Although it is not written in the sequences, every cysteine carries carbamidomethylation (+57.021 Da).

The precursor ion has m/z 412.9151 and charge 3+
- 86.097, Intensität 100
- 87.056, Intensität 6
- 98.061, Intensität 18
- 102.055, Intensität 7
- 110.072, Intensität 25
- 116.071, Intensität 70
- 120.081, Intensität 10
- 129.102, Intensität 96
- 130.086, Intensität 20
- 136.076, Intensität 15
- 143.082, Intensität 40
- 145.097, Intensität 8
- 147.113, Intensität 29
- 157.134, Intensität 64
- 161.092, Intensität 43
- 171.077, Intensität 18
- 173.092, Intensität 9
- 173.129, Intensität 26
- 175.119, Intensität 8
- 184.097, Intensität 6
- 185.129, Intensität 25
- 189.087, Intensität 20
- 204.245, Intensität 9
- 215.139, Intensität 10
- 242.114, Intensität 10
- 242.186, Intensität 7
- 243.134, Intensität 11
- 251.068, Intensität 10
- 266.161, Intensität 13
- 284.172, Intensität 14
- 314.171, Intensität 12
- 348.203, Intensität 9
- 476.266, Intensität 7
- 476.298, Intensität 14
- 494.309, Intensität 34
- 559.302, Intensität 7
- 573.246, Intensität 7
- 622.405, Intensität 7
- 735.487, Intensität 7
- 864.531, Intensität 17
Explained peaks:
147.11 y1 +K
284.17 y2 +H
494.31 y4 +PL
622.41 y5 +K
735.49 y6 +L
864.53 y7 +E
189.09 b2 +ST
129.10 y1-H2O
130.09 y1-NH3
266.16 y2-H2O
476.30 y4-H2O
171.08 b2-H2O
242.11 b3-H2O
161.09 a2
314.17 int(AIE)
348.20 int(PLH)
86.10 imm L/I
102.06 imm E
110.07 imm H
Candidates:
1. STAIELKPLHK	99%
Molecular formula: C56H97N15O16
Matched intensity: 57%
Bonds covered: 7 of 10
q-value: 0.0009
Precursor neutral mass: 1235.723 Da
Order taken from the database: S1-T2, A3-I4, P8-L9

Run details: The enzyme used for digestion was trypsin. MS instrument: Q Exactive.